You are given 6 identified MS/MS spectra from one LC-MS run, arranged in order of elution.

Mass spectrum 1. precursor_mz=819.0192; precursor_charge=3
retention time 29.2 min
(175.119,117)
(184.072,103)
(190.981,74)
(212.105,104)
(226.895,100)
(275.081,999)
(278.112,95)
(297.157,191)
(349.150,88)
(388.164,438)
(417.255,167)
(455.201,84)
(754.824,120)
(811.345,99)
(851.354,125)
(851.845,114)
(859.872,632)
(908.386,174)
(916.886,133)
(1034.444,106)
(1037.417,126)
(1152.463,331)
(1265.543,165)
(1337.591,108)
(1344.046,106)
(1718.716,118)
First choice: NC[+57.0215]IAYNPNGNALDESC[+57.0215]EDKNR as its M+1 isotope
P(correct): 90%
From protein: Natural killer cells antigen CD94 (KLRD1, Q13241)
Peak annotations: 275.081 = b_2, 859.872 = y_15^2, 388.164 = b_3, 1152.463 = y_9, 908.386 = y_7, 417.255 = y_3, 1265.543 = y_10, 916.886 = y_16^2, 1037.417 = y_8, 851.354 = y_15-17^2, 1718.716 = y_15, 175.119 = y_1, 811.345 = y_14^2, 278.112 = int. YN, 349.150 = int. AYN

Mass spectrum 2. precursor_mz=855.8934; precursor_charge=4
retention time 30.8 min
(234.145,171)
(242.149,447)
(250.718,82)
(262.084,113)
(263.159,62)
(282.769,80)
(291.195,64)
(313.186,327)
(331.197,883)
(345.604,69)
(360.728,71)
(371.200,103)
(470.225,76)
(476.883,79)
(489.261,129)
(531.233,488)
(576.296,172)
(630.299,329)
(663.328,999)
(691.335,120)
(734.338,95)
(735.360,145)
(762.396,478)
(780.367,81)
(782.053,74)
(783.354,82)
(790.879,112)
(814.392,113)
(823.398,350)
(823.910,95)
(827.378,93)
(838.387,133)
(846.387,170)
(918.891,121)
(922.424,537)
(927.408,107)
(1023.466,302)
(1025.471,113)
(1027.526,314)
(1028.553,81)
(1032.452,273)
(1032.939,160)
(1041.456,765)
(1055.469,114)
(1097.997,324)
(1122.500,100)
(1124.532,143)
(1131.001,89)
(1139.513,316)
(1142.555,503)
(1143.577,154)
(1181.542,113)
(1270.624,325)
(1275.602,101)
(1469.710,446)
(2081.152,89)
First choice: EVTSAHTAEETTGNNHSSLDLTTTC[+57.0215]VSSSAPSK as its M+1 isotope
P(correct): 90%
From protein: Forkhead box protein P1 (FOXP1, Q9H334)
Peak annotations: 663.328 = y_7, 331.197 = y_3, 1041.456 = b_20^2, 922.424 = y_9, 762.396 = y_8, 313.186 = y_3-18, 1097.997 = b_21^2, 1139.513 = b_22-18^2, 1023.466 = y_10, 1032.452 = b_20-18^2, 576.296 = y_6, 234.145 = y_2, 1032.939 = b_20-17^2, 1124.532 = y_11, 489.261 = y_5, 918.891 = b_18-17^2, 1055.469 = b_10, 262.084 = int. TC[+57.0215], 927.408 = b_18^2, 470.225 = b_5-18

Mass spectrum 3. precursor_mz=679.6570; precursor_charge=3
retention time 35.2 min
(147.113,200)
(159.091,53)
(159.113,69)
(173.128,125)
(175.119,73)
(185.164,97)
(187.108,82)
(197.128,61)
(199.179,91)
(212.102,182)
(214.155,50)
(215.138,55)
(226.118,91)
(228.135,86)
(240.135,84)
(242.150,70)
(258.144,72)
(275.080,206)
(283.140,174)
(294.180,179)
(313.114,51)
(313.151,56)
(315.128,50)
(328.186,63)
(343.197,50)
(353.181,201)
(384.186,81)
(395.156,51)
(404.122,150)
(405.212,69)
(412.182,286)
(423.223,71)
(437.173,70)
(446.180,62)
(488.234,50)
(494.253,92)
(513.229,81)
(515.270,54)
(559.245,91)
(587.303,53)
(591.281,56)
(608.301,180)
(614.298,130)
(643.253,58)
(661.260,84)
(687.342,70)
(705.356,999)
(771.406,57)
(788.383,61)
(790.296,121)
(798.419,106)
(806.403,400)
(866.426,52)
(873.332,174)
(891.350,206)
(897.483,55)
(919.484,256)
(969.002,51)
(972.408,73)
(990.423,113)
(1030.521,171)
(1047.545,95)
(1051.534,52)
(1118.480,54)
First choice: NC[+57.0215]EKEETVQLTPNAEFK
P(correct): 99%
From protein: Cas scaffolding protein family member 4 (CASS4, Q9NQ75)
Peak annotations: 705.356 = y_6, 806.403 = y_7, 412.182 = int. PNAE, 919.484 = y_8, 275.080 = b_2, 891.350 = b_7, 353.181 = y_6^2, 147.113 = y_1, 212.102 = int. PN, 608.301 = y_5, 294.180 = y_2, 283.140 = int. PNA, 873.332 = b_7-18, 1030.521 = y_9-17, 404.122 = b_3, 790.296 = b_6, 990.423 = b_8, 1047.545 = y_9, 228.135 = int. VQ, 240.135 = int. EK-18, 661.260 = b_5, 384.186 = int. TPNA, 972.408 = b_8-18, 258.144 = int. EK, 423.223 = y_3, 242.150 = int. QL, 687.342 = y_6-18, 437.173 = b_7-18^2, 405.212 = y_3-18, 446.180 = b_7^2, 197.128 = int. LT-18, 643.253 = b_5-18, 313.151 = int. TPN, 591.281 = y_5-17, 215.138 = int. LT, 515.270 = y_9-18^2, 1118.480 = b_9, 343.197 = int. QLT, 214.155 = int. QL-28, 315.128 = int. NAE, 488.234 = int. KEET

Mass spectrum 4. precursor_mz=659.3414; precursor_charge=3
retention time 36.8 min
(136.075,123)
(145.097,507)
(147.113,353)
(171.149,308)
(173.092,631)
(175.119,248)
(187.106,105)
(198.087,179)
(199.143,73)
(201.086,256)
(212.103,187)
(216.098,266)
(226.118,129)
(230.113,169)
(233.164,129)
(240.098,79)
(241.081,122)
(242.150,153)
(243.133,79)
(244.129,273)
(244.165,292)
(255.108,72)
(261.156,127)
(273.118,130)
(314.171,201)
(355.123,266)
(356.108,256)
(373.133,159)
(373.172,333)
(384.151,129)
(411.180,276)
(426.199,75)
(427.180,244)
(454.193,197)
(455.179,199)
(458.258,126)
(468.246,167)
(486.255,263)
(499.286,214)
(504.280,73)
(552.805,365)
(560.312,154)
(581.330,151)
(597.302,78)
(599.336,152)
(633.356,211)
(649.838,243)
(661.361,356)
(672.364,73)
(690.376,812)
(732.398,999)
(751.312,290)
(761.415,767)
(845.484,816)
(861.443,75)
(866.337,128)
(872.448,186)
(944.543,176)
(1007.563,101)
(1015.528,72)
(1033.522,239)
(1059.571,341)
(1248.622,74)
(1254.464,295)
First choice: TAAELLQSQGSQAGGSQTLK as its M+1 isotope
P(correct): 90%
From protein: Septin-6 (SEPTIN6, Q14141)
Peak annotations: 690.376 = y_7, 761.415 = y_8, 173.092 = b_2, 145.097 = a_2, 147.113 = y_1, 373.172 = b_4, 244.129 = b_3, 486.255 = b_5, 1033.522 = y_11, 633.356 = y_6, 314.171 = int. AEL, 872.448 = y_9-17, 468.246 = b_5-18, 599.336 = b_6, 581.330 = b_6-18, 273.118 = int. SQG, 226.118 = b_3-18, 458.258 = a_5, 1248.622 = y_13, 672.364 = y_7-18, 255.108 = int. SQG-18

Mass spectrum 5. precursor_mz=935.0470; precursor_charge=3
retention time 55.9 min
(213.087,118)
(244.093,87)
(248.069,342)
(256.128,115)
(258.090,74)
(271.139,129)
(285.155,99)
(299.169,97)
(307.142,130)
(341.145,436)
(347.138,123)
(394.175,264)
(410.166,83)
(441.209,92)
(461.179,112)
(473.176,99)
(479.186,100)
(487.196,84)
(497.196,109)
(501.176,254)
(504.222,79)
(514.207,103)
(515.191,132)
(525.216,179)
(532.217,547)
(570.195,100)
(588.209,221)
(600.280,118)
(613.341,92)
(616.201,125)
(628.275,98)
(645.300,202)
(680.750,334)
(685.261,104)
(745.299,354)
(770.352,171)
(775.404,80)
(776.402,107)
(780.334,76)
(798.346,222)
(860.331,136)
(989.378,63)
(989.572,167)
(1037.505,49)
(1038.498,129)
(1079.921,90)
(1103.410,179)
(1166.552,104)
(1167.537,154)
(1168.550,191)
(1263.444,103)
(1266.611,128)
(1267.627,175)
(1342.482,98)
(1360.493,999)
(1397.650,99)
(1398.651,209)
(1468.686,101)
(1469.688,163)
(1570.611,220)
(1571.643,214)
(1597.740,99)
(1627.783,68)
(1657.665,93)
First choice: SC[+57.0215]VNAIPDQC[+57.0215]SPLPC[+57.0215]NEDGYMSC[+57.0215]K as its M+1 isotope
P(correct): 90%
From protein: Vitamin K-dependent protein S (PROS1, P07225)
Peak annotations: 1360.493 = y_11, 532.217 = b_5, 341.145 = int. PDQ, 745.299 = y_6, 248.069 = b_2, 680.750 = y_11^2, 394.175 = y_3, 501.176 = int. PDQC[+57.0215], 588.209 = int. PDQC[+57.0215]S, 645.300 = b_6, 1103.410 = y_9, 525.216 = y_4, 860.331 = y_7, 515.191 = b_5-17, 307.142 = y_2, 616.201 = int. PC[+57.0215]NED, 347.138 = b_3, 213.087 = int. PD, 461.179 = b_4, 685.261 = int. PDQC[+57.0215]SP, 1263.444 = y_10, 514.207 = b_5-18, 285.155 = int. VNA, 1342.482 = y_11-18, 628.275 = b_6-17, 299.169 = int. NAI, 1657.665 = y_14, 244.093 = int. DQ, 504.222 = a_5, 258.090 = int. PC[+57.0215]

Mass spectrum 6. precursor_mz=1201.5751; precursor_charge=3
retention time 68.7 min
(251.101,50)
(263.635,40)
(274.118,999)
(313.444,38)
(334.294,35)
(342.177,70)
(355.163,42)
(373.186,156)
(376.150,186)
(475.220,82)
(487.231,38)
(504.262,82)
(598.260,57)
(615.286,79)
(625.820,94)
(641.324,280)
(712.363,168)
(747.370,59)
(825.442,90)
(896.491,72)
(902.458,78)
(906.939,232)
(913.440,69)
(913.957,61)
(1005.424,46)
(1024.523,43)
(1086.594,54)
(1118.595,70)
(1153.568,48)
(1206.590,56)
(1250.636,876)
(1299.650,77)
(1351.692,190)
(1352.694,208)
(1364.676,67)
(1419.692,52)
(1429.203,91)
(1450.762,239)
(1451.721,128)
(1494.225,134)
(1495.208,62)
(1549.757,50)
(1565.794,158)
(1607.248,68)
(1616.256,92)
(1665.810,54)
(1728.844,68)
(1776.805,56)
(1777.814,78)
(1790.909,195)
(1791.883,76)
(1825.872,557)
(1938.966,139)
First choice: SWVNQMESQTGEASKLPYDVTPEQALAHEEVK as its M+1 isotope
P(correct): 90%
From protein: Ras GTPase-activating-like protein IQGAP1 (IQGAP1, P46940)
Peak annotations: 274.118 = b_2, 1250.636 = y_11, 1825.872 = y_16, 641.324 = y_5, 1450.762 = y_13, 1352.694 = y_12 iso1, 1351.692 = y_12, 376.150 = int. PYD, 712.363 = y_6, 1565.794 = y_14, 373.186 = b_3, 1938.966 = y_17, 1494.225 = y_27^2, 625.820 = y_11^2, 825.442 = y_7, 475.220 = int. PYDV, 504.262 = y_4, 615.286 = b_5, 1777.814 = b_16 iso1, 896.491 = y_8, 342.177 = int. VNQ, 913.440 = y_16^2, 1728.844 = y_15, 598.260 = b_5-17, 1776.805 = b_16, 1419.692 = y_26-18^2, 1549.757 = b_28^2, 1153.568 = y_10, 1024.523 = y_9, 355.163 = int. PEQ, 487.231 = b_4

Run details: The sample analysed here came from Homo sapiens. For digestion, trypsin was used. Fragmentation by HCD.